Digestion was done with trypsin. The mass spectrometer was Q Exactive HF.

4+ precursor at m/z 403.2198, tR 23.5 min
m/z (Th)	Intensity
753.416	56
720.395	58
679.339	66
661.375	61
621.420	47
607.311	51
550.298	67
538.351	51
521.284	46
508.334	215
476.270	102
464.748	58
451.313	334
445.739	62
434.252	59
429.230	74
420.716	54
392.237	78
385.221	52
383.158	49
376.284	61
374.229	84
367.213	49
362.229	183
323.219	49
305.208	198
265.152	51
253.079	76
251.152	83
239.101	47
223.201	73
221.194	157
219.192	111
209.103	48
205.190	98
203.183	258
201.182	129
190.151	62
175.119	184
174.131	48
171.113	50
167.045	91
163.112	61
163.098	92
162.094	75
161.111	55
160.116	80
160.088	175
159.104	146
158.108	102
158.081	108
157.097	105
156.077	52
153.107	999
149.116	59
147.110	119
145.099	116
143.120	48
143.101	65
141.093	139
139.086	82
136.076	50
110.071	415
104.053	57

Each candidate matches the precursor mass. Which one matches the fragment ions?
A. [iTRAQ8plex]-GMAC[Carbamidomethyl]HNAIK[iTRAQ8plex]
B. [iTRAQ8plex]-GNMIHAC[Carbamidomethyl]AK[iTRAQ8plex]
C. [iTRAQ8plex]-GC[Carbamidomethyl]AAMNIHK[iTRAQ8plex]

Option: B; peptide: [iTRAQ8plex]-GNMIHAC[Carbamidomethyl]AK[iTRAQ8plex]. Matches (b and y ions) = 2 for A, 9 for B and 2 for C.

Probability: 90%
Ion assignments:
  104.05 imm. M
  110.07 imm. H
  305.21 intact tag
  362.23 b1
  420.72 b5-NH3²⁺
  429.23 b5²⁺
  445.74 y5²⁺
  451.31 y1
  464.75 b6²⁺
  476.27 b2
  607.31 b3
  720.40 b4
  753.42 y4